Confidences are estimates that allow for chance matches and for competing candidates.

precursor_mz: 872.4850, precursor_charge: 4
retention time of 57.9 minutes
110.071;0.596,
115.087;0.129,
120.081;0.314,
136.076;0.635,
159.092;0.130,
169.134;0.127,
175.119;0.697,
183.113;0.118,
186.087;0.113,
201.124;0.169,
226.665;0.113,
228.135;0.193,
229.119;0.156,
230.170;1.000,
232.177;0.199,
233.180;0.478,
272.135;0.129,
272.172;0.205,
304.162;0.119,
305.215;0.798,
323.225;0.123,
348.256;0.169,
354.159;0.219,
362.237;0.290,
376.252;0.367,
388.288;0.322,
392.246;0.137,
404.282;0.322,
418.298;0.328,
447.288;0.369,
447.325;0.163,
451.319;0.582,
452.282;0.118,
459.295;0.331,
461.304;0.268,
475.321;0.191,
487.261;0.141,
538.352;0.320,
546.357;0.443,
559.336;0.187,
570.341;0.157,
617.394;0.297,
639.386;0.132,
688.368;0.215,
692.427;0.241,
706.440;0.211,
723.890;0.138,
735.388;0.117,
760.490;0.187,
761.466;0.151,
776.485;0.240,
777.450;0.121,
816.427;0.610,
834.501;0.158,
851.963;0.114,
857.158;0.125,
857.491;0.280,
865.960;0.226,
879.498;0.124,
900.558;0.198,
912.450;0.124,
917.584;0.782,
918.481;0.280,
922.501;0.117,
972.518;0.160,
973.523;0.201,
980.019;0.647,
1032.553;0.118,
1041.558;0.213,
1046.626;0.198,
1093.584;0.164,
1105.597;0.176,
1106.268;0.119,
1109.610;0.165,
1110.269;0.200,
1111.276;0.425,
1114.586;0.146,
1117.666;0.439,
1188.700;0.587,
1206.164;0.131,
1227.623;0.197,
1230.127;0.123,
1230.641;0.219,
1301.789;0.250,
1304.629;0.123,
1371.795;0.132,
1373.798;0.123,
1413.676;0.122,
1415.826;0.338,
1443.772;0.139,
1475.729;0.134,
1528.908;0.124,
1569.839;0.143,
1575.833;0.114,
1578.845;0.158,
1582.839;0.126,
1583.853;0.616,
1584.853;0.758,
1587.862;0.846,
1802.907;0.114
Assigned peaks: tag ion at 305.215; y5 at 917.584; y1 at 175.119; b17^2+ at 980.019; b14^2+ at 816.427; y8 at 1188.700; b3 at 546.357; y7 at 1117.666; b2 at 447.288; b1 at 376.252; y10 at 1415.826; y5^2+ at 459.295; b4 at 617.394; b7 at 918.481; y21^3+ 13C at 857.491; y9 at 1301.789; b15^2+ at 865.960; b11^2+ at 688.368; y6 at 1046.626; y5-17 at 900.558; int VAG at 228.135; y7^2+ at 559.336; a1 at 348.256; b19^2+ at 1093.584; b9-17 at 1114.586; b12^2+ at 723.890; y2-17 at 272.135; y21^3+ at 857.158; y11 at 1528.908; b16^2+ at 922.501
Best candidate: (tmtpro)-AAVAGEDGRMIAGQVLDINLAAEPK(tmtpro)VNR (confident)
PTMs: a TMTpro tag on the N-terminus and a TMTpro tag on K25
Formula: C138[13C]14H258N40[15N]4O46S
Mass error: -4.7 ppm
Cleavages seen: 18 of 27
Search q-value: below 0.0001
Protein match: Heterogeneous nuclear ribonucleoproteins C1/C2 (HNRNPC, P07910)
Protein positions: 65-92
Taxon: Homo sapiens
Residues the ladder does not order: G5-D7, G8-I11, G13-Q14, P24-N27

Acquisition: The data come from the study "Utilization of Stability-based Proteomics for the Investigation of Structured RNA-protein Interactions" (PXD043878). Origin (species): Homo sapiens. LNCaP nuclear lysates treated with RNA ligands; SPROX, TPP or triple helix pulldown; iFASP digestion, TMT 16-plex labelling, offline C18 cleanup; LC-MS/MS on Orbitrap Exploris 480. Sample details: strain: LNCaP; material: nuclear lysate. The proteins were cleaved with trypsin. Fragmentation by HCD; spectra measured on Orbitrap Exploris 480.